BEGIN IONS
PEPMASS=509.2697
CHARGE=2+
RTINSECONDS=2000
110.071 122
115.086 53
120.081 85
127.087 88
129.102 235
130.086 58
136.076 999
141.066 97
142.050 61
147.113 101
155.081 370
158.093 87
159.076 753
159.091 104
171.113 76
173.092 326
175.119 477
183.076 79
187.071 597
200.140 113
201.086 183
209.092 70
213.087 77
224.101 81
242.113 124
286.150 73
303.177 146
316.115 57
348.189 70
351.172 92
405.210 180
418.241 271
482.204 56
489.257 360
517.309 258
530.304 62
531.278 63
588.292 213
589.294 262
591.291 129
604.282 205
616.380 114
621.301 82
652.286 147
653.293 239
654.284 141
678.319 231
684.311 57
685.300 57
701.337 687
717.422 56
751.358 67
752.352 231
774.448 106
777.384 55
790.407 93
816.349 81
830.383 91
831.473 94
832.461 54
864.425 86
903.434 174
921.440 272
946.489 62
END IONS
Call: AN[+0.9840]GGTVVGSVR
Est. probability: 0.99
Formula: C41H72N14O16 | Theoretical neutral mass: 1016.5251 Da | Intensity explained: 26% | Bonds covered: 8 of 10 | Source protein: ABC-type transporter, periplasmic component (Rmet_3518, Q1LHI6) | Observed mass: 1016.525 Da
Ions assigned: {"y1-17": 158.093, "a2": 159.076, "y1": 175.119, "b2": 187.071, "y4": 418.241, "y5": 517.309, "y6": 616.380, "y7": 717.422, "y8": 774.448, "y9": 831.473, "y10": 946.489}

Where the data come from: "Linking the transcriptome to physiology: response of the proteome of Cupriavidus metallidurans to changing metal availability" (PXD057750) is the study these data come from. Sampled organism(s): Cupriavidus metallidurans CH34. Sample conditions: medium: Tris-buffered mineral salt medium with sodium gluconate. Protein cleavage by trypsin. Fragmentation was carried out by HCD, with Orbitrap Exploris 480 as the instrument.